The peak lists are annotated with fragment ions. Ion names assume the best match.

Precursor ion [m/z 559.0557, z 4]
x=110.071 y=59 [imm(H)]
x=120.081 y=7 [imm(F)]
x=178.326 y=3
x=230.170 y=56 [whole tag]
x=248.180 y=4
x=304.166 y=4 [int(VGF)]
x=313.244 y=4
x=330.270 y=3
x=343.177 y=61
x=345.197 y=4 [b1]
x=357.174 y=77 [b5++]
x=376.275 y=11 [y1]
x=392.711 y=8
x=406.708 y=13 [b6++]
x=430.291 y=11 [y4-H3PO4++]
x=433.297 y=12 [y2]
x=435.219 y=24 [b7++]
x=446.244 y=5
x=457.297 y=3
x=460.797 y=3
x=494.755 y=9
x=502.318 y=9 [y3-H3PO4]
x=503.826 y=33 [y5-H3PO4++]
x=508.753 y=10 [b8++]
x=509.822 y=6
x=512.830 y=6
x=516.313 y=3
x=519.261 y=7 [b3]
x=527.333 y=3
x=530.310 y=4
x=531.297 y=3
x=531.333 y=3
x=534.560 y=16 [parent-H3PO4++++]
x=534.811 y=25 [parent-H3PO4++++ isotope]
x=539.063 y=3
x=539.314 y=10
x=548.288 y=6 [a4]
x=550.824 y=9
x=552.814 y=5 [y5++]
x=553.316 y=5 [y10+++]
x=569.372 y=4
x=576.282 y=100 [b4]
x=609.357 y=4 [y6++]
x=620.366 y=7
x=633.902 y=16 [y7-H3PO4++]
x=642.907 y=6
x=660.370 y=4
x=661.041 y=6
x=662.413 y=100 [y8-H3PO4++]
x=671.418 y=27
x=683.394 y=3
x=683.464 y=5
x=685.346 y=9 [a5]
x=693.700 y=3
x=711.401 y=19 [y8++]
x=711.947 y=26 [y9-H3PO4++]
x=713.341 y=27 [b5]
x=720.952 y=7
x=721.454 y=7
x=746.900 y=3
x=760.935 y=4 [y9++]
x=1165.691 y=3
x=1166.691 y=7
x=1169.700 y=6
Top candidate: (+229.16)-DSSGHVGFIFK(+229.16)S(+79.97)GK(+229.16)
Posterior probability: 99%
Chemical formula: C90[13C]12H161N21[15N]3O29P; Calculated monoisotopic mass: 2232.1913 Da; Matched intensity: 74%; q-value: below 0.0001; Taxon: Mus musculus; Measured neutral mass: 2232.194 Da; Order not shown by the fragments: F10-S12

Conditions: organism=Mus musculus. Conditions of this sample: strain: C57BL/6J; material: quadriceps muscle; extract: TiO2 phosphopeptide enrichment (acetyl-lysine flow-through); sex: female; mixed groups: young, aged, aged + Corylin, pooled reference. Cleaved with trypsin. The measurements were made on Orbitrap Fusion Lumos.